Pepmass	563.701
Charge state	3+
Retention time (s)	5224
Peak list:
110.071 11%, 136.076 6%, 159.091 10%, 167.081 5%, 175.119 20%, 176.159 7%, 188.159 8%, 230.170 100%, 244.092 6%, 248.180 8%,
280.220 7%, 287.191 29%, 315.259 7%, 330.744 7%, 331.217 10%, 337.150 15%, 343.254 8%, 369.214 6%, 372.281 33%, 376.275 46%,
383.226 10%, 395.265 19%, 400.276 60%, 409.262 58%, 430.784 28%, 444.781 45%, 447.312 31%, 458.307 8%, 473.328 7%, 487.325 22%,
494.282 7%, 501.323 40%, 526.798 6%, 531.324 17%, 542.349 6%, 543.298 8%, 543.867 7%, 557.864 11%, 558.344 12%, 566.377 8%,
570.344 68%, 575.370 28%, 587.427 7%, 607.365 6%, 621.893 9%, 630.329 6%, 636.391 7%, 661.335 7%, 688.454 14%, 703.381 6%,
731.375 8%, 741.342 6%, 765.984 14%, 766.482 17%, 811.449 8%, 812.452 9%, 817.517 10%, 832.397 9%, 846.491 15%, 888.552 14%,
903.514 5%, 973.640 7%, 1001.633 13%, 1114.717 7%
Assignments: 376.275: y1 +K[+229.1629]; 447.312: y2 +A; 575.370: y3 +Q; 688.454: y4 +L; 587.427: b1 +[+229.1629]-K[+229.1629]; 817.517: b3 +TE; 409.262: b3 2+; 888.552: b4 +A; 444.781: b4 2+; 1001.633: b5 +L; 501.323: b5 2+; 1114.717: b6 +L; 557.864: b6 2+; 621.893: b7 2+ +Q; 558.344: y3-NH3; 973.640: a5; 230.170: intact tag
Best match: [+229.1629]-K[+229.1629]TEALLQAK[+229.1629], probability 0.99
Mods: a TMT 6/10/11-plex tag on the N-terminus, a TMT 6/10/11-plex tag on K1 and a TMT 6/10/11-plex tag on K9
Calculated monoisotopic mass: 1688.0805 Da
Neutral mass: 1688.081 Da

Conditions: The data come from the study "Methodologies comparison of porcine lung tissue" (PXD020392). Biological source: Sus scrofa domesticus. Recorded for this sample: material: lung tissue; tmt mix: control and hydrogen sulfide inhalation lung samples; fraction: fraction 4. Proteolytic enzyme: trypsin. The spectra come from Orbitrap Fusion Lumos, and fragmentation was by HCD.